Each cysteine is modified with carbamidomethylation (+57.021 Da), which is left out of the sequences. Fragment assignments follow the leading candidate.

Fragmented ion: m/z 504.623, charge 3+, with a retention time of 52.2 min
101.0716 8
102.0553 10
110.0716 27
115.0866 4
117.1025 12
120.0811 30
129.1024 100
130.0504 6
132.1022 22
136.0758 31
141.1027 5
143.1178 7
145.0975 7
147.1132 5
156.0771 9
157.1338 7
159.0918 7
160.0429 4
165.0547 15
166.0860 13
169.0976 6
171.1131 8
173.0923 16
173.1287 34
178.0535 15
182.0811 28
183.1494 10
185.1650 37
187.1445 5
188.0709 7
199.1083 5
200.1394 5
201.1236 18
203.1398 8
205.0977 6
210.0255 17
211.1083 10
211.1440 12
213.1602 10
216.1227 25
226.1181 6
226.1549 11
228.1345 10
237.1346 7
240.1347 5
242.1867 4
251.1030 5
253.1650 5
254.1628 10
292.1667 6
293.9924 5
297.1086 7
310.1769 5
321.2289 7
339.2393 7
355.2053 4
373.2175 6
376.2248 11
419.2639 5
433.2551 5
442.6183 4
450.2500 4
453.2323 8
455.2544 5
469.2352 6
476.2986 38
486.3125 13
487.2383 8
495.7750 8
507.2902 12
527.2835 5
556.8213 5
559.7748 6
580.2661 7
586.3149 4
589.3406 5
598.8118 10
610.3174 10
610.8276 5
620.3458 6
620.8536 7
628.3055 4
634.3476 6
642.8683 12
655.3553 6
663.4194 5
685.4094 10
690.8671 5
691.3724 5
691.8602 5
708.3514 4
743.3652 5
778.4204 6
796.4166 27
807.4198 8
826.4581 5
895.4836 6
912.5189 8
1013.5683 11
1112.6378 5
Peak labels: 132.1022 y1+ +L, 685.4094 y6+, 912.5189 y8+ +NI, 1013.5683 y9+ +T, 507.2902 y9++, 1112.6378 y10+ +V, 556.8213 y10++, 642.8683 y12++ +TA, 228.1345 b2+ +VQ, 171.1131 y2-H2O+, 895.4836 y8-NH3+, 634.3476 y12-NH3++, 211.1083 b2-NH3+, 200.1394 a2+, 101.0716 imm Q
Assignment: VQTAVTNIDRPKGL
Conf.: 0.90
Elemental formula: C65H114N20O21 | Calculated mass: 1510.8467 Da | Intensity explained: 13% | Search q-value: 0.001 | Source protein: Fibronectin (FN1, P02751) | Protein positions: 1716-1729 | Organism: Homo sapiens | Neutral mass: 1510.847 Da

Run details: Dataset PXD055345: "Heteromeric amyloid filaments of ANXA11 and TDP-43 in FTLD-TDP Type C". Sample source (organism): Homo sapiens. Sample details: material: prefrontal cortex, sarkosyl-insoluble filament extract; clinical group: FTLD-TDP type C; extract: sarkosyl-insoluble, chymotrypsin digest; fraction: 4. Digestion of the proteins employed chymotrypsin. MS instrument: Q Exactive Plus | fragmentation: HCD.